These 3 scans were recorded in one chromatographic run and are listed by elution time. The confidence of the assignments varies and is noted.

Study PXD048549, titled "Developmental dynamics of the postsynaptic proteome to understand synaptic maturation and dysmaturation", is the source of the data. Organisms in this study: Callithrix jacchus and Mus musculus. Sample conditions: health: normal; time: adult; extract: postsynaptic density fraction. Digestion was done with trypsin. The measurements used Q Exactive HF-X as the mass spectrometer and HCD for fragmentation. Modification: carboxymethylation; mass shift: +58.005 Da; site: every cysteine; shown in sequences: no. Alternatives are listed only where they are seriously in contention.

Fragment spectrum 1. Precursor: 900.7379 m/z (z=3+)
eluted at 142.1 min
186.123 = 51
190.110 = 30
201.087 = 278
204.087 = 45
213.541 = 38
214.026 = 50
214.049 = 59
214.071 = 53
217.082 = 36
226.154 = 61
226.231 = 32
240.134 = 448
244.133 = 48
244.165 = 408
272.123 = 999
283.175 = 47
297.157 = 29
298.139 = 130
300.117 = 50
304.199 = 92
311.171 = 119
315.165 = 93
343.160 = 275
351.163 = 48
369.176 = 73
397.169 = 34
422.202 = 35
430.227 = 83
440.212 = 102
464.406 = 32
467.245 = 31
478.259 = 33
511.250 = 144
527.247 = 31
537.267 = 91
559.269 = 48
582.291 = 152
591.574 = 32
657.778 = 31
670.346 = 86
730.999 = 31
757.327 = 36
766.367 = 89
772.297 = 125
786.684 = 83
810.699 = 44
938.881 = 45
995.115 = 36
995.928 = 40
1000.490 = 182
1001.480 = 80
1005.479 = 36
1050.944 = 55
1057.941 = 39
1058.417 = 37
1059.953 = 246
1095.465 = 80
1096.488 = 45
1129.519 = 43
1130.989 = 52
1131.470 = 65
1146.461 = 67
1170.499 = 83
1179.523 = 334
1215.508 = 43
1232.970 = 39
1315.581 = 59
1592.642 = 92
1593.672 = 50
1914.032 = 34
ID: AAEAPAAPAESAAPAAGEEPSKEEGEPK with a calcium ion in place of two protons (+37.947 Da); the site is not settled
ID confidence: 0.40
Runners-up: -
Observed mass: 2699.192 Da
Ion assignments: {"201.087": "int. AE", "226.154": "y2-H2O", "240.134": "int. APA", "244.133": "a3", "244.165": "y2", "272.123": "b3", "297.157": "int. PAAG", "298.139": "int. EAP", "311.171": "int. APAA", "315.165": "a4", "343.160": "b4", "369.176": "int. AEAP", "422.202": "b5-H2O", "430.227": "y4", "440.212": "b5", "511.250": "b6", "559.269": "y5", "582.291": "b7", "1000.490": "y9", "1050.944": "y21-H2O(2+)", "1059.953": "y21(2+)", "1095.465": "y22(2+)", "1129.519": "y10", "1130.989": "y23(2+)", "1146.461": "b13", "1170.499": "y24-H2O(2+)", "1179.523": "y24(2+)", "1315.581": "y12"}

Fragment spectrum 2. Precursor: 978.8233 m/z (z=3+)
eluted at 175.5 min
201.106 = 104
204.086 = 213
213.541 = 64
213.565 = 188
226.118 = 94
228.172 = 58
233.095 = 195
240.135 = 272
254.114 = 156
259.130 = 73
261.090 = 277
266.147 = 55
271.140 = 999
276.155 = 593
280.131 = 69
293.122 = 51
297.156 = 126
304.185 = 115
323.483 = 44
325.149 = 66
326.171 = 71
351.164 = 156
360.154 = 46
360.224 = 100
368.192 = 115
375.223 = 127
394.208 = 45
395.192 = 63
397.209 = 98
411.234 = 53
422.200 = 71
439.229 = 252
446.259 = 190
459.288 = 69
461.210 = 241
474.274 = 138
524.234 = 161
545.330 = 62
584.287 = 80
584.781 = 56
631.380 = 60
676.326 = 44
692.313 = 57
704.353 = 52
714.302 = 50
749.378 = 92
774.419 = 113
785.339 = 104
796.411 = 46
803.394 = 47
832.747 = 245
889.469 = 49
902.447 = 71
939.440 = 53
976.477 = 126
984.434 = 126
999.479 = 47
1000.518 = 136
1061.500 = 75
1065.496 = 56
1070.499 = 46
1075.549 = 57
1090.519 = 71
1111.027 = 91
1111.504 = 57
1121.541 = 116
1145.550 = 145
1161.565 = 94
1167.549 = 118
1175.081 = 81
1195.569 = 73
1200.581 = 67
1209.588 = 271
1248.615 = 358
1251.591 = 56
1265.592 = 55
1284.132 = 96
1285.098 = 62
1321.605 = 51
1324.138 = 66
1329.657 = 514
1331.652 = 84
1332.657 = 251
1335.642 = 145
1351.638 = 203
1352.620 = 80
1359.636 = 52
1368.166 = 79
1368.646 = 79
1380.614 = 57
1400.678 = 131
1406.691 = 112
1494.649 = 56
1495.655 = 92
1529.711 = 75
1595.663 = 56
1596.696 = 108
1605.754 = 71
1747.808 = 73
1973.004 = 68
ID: AQAPAPPAEEPKPVEAPAANSDQTVAVKE with a sodium ion in place of a proton (+21.982 Da) (unlocalised)
ID confidence: 0.90
Runners-up: -
Observed mass: 2933.448 Da
Ion assignments: {"228.172": "int. VK", "240.135": "int. APA", "254.114": "b3-NH3", "259.130": "y2-NH3", "266.147": "int. PAP", "271.140": "b3", "276.155": "y2", "297.156": "int. QAP", "326.171": "int. PVE", "351.164": "b4-NH3", "368.192": "b4", "375.223": "y3", "397.209": "int. PVEA", "411.234": "a5", "422.200": "b5-NH3", "439.229": "b5", "446.259": "y4", "545.330": "y5", "803.394": "b16(2+)", "889.469": "y8", "976.477": "y9", "984.434": "b10", "1090.519": "y10", "1161.565": "y11", "1195.569": "b24(2+)", "1209.588": "b12", "1248.615": "y24(2+)", "1284.132": "y25(2+)", "1324.138": "y26-NH3(2+)", "1329.657": "y13", "1332.657": "y26(2+)", "1368.166": "y27(2+)", "1400.678": "y14"}

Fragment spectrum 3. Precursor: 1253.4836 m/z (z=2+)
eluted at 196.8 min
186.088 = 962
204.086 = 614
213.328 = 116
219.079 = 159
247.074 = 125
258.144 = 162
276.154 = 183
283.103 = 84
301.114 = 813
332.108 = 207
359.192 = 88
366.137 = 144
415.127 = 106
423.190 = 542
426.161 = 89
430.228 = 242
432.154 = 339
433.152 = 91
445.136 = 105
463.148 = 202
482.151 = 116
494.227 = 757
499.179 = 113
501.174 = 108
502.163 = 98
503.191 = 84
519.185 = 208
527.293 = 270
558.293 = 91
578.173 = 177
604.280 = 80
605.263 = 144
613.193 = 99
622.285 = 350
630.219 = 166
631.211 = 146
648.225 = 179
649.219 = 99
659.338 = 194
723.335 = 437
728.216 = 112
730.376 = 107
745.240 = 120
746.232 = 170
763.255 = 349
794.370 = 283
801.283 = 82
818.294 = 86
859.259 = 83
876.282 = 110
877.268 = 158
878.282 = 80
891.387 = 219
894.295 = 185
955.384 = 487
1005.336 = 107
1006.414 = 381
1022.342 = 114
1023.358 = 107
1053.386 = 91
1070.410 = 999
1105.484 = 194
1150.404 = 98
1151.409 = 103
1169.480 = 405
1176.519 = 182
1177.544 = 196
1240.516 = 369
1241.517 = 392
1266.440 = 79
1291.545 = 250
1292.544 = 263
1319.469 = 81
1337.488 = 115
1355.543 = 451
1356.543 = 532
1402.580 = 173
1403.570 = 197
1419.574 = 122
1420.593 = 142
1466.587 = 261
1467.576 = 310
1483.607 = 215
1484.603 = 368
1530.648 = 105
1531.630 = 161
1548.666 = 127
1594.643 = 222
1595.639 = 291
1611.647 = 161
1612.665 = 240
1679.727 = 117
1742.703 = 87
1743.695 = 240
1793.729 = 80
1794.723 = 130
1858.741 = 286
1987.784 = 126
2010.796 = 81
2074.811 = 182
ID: NADMSEDMQQDAVDCATQAM[+15.9949]EK via the M+1 peak
ID confidence: 0.99
Runners-up: -
PTMs: oxidation on M20
Formula: C95H153N27O44S4
Intensity explained: 74%
Observed mass: 2504.953 Da (M+1 peak)
Ion assignments: {"186.088": "b2", "219.079": "int. MS", "247.074": "int. DM", "258.144": "y2-H2O", "276.154": "y2", "283.103": "b3-H2O", "301.114": "b3", "332.108": "int. SED", "359.192": "y3-CH4SO", "415.127": "b4-NH3", "423.190": "y3", "430.228": "y4-CH4SO", "432.154": "b4", "463.148": "int. DMSE", "494.227": "y4", "501.174": "b5-H2O", "502.163": "b5-NH3", "503.191": "int. DMQQ", "519.185": "b5", "604.280": "y5-H2O", "605.263": "y5-NH3", "622.285": "y5", "630.219": "b6-H2O", "648.225": "b6", "659.338": "y6-CH4SO", "723.335": "y6", "730.376": "y7-CH4SO", "745.240": "b7-H2O", "746.232": "b7-NH3", "763.255": "b7", "794.370": "y7", "876.282": "b8-H2O", "877.268": "b8-NH3", "891.387": "y8-CH4SO", "894.295": "b8", "955.384": "y8", "1005.336": "b9-NH3", "1006.414": "y9-CH4SO", "1053.386": "y9-NH3", "1070.410": "y9", "1105.484": "y10-CH4SO", "1150.404": "b10", "1151.409": "b10 M+1", "1169.480": "y10", "1176.519": "y11-CH4SO", "1240.516": "y11", "1241.517": "y11 M+1", "1291.545": "y12-CH4SO", "1292.544": "y12-CH4SO M+1", "1355.543": "y12", "1356.543": "y12 M+1", "1466.587": "y13-NH3", "1483.607": "y13", "1484.603": "y13 M+1", "1594.643": "y14-NH3", "1595.639": "y14-NH3 M+1", "1611.647": "y14", "1742.703": "y15", "1743.695": "y15 M+1", "1793.729": "y16-CH4SO", "1794.723": "y16-CH4SO M+1"}